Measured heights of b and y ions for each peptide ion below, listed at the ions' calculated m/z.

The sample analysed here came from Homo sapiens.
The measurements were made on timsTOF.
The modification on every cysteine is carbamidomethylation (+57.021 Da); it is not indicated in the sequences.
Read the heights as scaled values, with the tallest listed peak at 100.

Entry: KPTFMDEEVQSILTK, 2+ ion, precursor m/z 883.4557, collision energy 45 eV
226.155 13 b2
248.160 39 y2
361.245 36 y3
474.271 43 b4
474.329 48 y4
561.361 68 y5
605.312 62 b5
689.419 45 y6
720.339 100 b6
788.488 73 y7
849.381 35 b7
917.530 37 y8
978.424 66 b8
1046.573 30 y9
1077.492 47 b9
1161.600 31 y10
1205.551 47 b10
1292.583 51 b11
1292.640 34 y11
1540.756 18 y13

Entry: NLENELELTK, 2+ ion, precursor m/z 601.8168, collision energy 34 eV
228.134 98 b2
357.177 54 b3
490.287 57 y4
603.371 100 y5
732.414 44 y6
842.389 36 b7
846.457 9 y7
975.499 55 y8
1056.521 41 b9

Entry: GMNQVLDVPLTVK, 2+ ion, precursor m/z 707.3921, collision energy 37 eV
431.171 57 b4
460.313 40 y4
530.239 54 b5
557.366 100 y5
656.434 39 y6
771.461 44 y7
857.419 27 b8
884.545 46 y8
983.614 70 y9
1111.672 28 y10

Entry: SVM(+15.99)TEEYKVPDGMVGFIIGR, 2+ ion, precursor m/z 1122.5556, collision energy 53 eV
345.224 43 y3
564.233 13 b5
856.339 33 b7
949.529 100 y9
984.434 75 b8
1083.503 68 b9
1161.609 90 y11
1388.772 74 y13
1551.835 33 y14

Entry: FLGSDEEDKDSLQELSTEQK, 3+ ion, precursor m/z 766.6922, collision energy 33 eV
261.160 29 b2
275.171 14 y2
318.181 18 b3
404.214 21 y3
405.213 19 b4
481.743 66 y8^2
505.262 40 y4
520.240 29 b5
568.741 44 b10^2
592.294 27 y5
612.257 31 b11^2
649.283 19 b6
668.799 27 b12^2
705.378 16 y6
732.828 30 b13^2
760.876 18 y13^2
778.325 14 b7
797.349 30 b14^2
825.397 26 y14^2
834.420 14 y7
853.891 3 b15^2
889.918 12 y15^2
893.352 21 b8
897.407 9 b16^2
947.432 19 y16^2
947.931 34 b17^2
962.479 15 y8
990.948 33 y17^2
1019.458 100 y18^2
1021.447 27 b9
1076.000 22 y19^2
1076.482 25 b19^2
1223.506 6 b11
1405.717 12 y12
1464.649 9 b13

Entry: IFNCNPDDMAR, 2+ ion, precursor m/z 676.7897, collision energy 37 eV
246.156 78 y2
261.160 72 b2
375.203 22 b3
377.197 97 y3
492.223 52 y4
607.250 51 y5
704.303 67 y6
818.346 100 y7
978.377 51 y8
1092.420 53 y9

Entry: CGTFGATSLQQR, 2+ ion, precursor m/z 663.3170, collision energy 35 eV
319.107 20 b3
523.197 65 b5
544.320 100 y4
631.352 68 y5
732.400 31 y6
803.437 10 y7
860.458 66 y8
1007.527 48 y9

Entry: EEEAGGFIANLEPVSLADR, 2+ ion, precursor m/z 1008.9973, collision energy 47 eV
573.215 53 b6
660.367 44 y6
757.420 100 y7
886.463 77 y8
904.405 68 b9
1184.627 39 y11

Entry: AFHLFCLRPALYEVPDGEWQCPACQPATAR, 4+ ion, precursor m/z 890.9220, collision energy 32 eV
402.195 72 y7^2
469.256 14 b4
486.240 48 y9^2
515.294 87 y5
566.255 56 y10^2
607.319 79 b10^2
616.324 31 b5
643.352 57 y6
723.324 55 y12^2
803.383 100 y7
859.448 79 b14^2
922.396 44 y16^2
965.488 54 b16^2
971.473 34 y9
993.998 32 b17^2
1045.540 41 b8
1058.520 69 b18^2
1131.503 28 y10
1151.559 30 b19^2
1215.589 31 b20^2
1295.604 19 b21^2

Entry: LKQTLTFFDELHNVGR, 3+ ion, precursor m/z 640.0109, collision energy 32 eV
370.245 66 b3
412.722 82 y7^2
445.252 63 y4
582.311 82 y5
584.377 45 b5
617.304 78 y10^2
668.861 85 b11^2
695.395 71 y6
774.894 63 y13^2
838.923 100 y14^2
902.971 62 y15^2
939.464 53 y8
1086.533 21 y9
1233.601 34 y10

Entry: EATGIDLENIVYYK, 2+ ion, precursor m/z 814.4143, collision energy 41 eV
359.156 100 b4
472.240 22 b5
473.239 71 y3
572.308 59 y4
685.392 25 y5
799.435 97 y6
829.394 33 b8
928.477 28 y7
1041.562 39 y8
1056.521 22 b10
1156.589 54 y9
1326.694 36 y11

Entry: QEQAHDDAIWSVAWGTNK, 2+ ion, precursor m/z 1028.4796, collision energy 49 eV
362.203 60 y3
386.167 54 b3
419.225 88 y4
457.204 94 b4
594.263 50 b5
605.304 84 y5
676.341 100 y6
709.290 72 b6
775.410 35 y7
824.317 48 b7
862.442 53 y8
895.354 51 b8
1008.438 71 b9
1048.521 35 y9
1194.517 56 b10
1232.642 52 y11
1347.669 24 y12
1599.755 24 y14

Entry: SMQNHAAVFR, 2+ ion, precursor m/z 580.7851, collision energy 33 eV
219.080 9 b2
322.187 51 y2
347.138 15 b3
421.256 44 y3
461.181 14 b4
492.293 88 y4
563.330 100 y5
598.240 16 b5
669.277 23 b6
700.389 63 y6
740.314 16 b7
814.432 68 y7
839.383 12 b8
942.490 61 y8
986.451 25 b9

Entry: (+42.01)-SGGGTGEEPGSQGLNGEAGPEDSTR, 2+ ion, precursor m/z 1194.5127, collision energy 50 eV
363.199 94 y3
478.226 73 y4
704.321 97 y6
761.342 100 y7
832.380 100 y8
961.422 54 y9
1018.444 78 y10